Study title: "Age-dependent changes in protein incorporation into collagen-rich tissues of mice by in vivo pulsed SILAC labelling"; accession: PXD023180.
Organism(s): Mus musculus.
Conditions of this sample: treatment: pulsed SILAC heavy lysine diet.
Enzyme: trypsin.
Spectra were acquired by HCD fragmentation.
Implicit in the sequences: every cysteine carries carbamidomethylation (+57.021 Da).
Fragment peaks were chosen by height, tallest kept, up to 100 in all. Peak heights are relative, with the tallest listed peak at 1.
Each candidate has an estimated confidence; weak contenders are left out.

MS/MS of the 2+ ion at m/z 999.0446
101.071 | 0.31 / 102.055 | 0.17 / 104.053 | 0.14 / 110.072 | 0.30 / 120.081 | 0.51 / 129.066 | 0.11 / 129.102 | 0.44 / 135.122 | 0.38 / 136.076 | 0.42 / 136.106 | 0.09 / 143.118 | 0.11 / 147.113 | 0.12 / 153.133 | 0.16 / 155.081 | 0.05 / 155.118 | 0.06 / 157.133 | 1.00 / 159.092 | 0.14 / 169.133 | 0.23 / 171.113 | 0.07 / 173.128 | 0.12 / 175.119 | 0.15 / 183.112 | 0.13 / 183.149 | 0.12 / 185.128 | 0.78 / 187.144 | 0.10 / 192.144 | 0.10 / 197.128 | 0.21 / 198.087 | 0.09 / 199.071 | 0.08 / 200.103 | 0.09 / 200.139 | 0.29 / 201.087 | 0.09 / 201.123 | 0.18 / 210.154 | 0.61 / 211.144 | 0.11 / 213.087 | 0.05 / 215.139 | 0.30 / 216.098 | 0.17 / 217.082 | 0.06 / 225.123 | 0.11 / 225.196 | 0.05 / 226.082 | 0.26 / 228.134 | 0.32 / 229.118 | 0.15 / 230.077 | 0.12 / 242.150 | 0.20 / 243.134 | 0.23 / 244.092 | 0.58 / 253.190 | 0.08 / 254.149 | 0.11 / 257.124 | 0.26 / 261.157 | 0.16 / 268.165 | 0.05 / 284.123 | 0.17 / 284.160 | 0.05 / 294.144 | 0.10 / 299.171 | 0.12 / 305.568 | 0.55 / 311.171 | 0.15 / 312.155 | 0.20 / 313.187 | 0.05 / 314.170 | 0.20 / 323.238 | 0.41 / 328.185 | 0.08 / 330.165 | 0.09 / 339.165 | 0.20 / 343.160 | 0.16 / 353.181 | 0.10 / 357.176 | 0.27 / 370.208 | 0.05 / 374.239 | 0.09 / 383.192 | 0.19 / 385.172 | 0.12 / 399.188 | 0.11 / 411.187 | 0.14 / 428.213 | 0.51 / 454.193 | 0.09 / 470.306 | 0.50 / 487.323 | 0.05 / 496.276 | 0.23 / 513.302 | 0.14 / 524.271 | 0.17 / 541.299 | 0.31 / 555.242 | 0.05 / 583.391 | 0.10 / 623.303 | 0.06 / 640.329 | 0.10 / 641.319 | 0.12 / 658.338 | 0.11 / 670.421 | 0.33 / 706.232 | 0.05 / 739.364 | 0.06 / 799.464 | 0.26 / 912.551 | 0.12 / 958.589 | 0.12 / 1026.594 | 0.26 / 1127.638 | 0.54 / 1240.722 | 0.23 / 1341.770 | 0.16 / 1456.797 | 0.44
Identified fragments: 153.133 = y1 +K[Label:13C(6)], 210.154 = y2 +G, 323.238 = y3 +L, 470.306 = y4 +F, 583.391 = y5 +L, 670.421 = y6 +S, 799.464 = y7 +E, 912.551 = y8 +L, 1026.594 = y9 +N, 1127.638 = y10 +T, 1240.722 = y11 +L, 1341.770 = y12 +T, 1456.797 = y13 +D, 185.128 = b2 +AI, 314.170 = b3 +E, 428.213 = b4 +N, 541.299 = b5 +I, 135.122 = y1-H2O, 136.106 = y1-NH3, 192.144 = y2-H2O, 411.187 = b4-NH3, 524.271 = b5-NH3, 739.364 = b7-H2O, 157.133 = a2, 513.302 = a5, 312.155 = internal IDT-H2O, 330.165 = internal IDT, 339.165 = internal IEN-H2O, 343.160 = internal NID, 357.176 = internal IEN, 102.055 = Imm-E, 120.081 = Imm-F
Rank 1: AIENIDTLTNLESLFLGK[Label:13C(6)]
Estimated probability: 99%
Chemical formula: C83[13C]6H147N21O30
Calculated mass: 1996.0824 Da
Precursor mass error: -3.9 ppm
Matched intensity: 48%
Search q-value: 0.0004